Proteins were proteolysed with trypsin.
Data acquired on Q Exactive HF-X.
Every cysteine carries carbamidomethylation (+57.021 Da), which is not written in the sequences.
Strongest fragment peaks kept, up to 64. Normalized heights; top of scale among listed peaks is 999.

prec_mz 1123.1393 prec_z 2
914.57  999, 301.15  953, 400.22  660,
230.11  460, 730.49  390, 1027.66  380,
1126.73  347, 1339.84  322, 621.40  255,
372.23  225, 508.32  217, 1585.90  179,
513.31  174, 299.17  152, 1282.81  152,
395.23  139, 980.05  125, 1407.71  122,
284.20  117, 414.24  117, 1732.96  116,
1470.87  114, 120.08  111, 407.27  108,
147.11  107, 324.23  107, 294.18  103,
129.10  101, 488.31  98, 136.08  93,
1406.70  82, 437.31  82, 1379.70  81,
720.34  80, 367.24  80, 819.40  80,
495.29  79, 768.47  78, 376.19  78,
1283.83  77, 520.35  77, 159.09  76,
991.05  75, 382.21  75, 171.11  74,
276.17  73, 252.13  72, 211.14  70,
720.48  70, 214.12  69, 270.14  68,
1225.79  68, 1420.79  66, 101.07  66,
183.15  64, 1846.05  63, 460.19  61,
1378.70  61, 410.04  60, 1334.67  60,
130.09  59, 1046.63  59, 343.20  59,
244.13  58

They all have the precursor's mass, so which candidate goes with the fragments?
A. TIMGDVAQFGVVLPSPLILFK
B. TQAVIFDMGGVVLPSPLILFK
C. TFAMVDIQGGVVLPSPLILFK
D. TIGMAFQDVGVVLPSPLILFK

TQAVIFDMGGVVLPSPLILFK, candidate B. b and y ions with a match: 10 for A, 19 for B, 11 for C and 10 for D.

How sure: 99%
What each peak is: y1 147.11 | y2 294.18 | y3 407.27 | y4 520.35 | y6 730.49 | y8 914.57 | y9 1027.66 | y10 1126.73 | y11 1225.79 | y12 1282.81 | y13 1339.84 | y14 1470.87 | y15 1585.90 | y16 1732.96 | y17 1846.05 | b2 230.11 | b3 301.15 | b4 400.22 | b5 513.31 | y1-H2O 129.10 | y1-NH3 130.09 | b4-H2O 382.21 | b5-H2O 495.29 | a4 372.23 | AV internal 171.11 | LP-CO internal 183.15 | LP internal 211.14 | GGV internal 214.12 | AVI internal 284.20 | QAV internal 299.17 | PLI internal 324.23 | IFD internal 376.19 | LPSP internal 395.23 | PLIL internal 437.31 | PSPLI internal 508.32 | PSPLIL internal 621.40 | Q immonium 101.07 | F immonium 120.08